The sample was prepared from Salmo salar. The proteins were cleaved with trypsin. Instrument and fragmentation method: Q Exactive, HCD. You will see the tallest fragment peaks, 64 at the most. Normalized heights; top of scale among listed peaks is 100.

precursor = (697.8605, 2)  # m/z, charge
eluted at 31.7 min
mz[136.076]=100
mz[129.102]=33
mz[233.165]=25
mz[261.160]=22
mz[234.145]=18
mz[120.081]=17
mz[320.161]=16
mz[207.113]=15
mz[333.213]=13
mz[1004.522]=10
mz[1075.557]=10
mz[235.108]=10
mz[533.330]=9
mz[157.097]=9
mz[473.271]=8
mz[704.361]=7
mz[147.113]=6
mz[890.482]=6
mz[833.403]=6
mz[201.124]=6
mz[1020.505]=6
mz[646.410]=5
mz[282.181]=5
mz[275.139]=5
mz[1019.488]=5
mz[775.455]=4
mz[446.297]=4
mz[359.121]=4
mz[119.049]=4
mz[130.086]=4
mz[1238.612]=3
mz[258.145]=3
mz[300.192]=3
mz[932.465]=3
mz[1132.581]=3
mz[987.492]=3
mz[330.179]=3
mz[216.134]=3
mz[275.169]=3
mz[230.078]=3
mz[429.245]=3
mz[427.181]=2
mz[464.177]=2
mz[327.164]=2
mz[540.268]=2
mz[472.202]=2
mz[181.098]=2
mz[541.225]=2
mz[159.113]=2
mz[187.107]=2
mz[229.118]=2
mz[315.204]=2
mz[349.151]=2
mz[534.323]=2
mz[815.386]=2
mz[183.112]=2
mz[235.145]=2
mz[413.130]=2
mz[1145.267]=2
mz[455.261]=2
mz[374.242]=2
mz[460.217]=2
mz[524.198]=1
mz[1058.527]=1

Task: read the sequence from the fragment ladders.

The precursor ion (m/z 697.8605, charge 2+) has a neutral mass of 1393.706 Da.

Start at 19.018 (water plus a proton) and follow the y series from the C-terminus:
y1 147.113: +128.095 = K
y2 234.145: +87.032 = S
y3 333.213: +99.068 = V
y4 446.297: +113.084 = L/I
y5 533.330: +87.033 = S
y6 646.410: +113.080 = L/I
y7 775.455: +129.045 = E
y8 890.482: +115.027 = D
y9 1004.522: +114.040 = N
y10 1075.557: +71.035 = A
y11 1238.612: +163.055 = Y
The gap from the last y ion to the whole peptide (MH+) is 156.10, which corresponds to a gap that may be R, or G + V (this step gives no order)

For the b series, read from the N-terminus and start from a proton (1.007):
b ion 157.097: +156.090 = a gap that may be R, or G + V (this step gives no order)
b ion 320.161: +163.064 = Y

That gives [156.090]YANDELSLVSK; these steps do not settle the rest. Mass does not tell L from I, so L stands for either.

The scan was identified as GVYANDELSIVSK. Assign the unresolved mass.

- GV: calculated 156.090, observed 156.090
Total: 1393.709 Da calculated, 1393.706 Da from the precursor.

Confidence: 99%
Matched peaks: 136.076: imm Y, 129.102: a2, 234.145: y2, 320.161: b3, 207.113: int. YA-CO, 333.213: y3, 1004.522: y9, 1075.557: y10, 235.108: int. YA, 533.330: y5, 157.097: b2, 147.113: y1, 890.482: y8, 201.124: int. LS, 646.410: y6, 282.181: int. SIV-H2O, 775.455: y7, 446.297: y4, 359.121: int. NDE, 130.086: y1-NH3, 1238.612: y11, 300.192: int. SIV, 987.492: y9-NH3, 216.134: y2-H2O, 230.078: int. ND, 464.177: int. YAND, 472.202: int. NDEL, 159.113: int. VS-CO, 187.107: int. VS, 315.204: y3-H2O, 349.151: int. YAN, 183.112: int. LS-H2O, 1058.527: y10-NH3
Probably mixed in: LFLSVEGSSPTQK, charge 2, m/z 696.87; its peaks: 261.160: b2, 275.169: y2, 374.242: b3, 473.271: y4, 704.361: y7, 833.403: y8, 932.465: y9, 1132.581: y11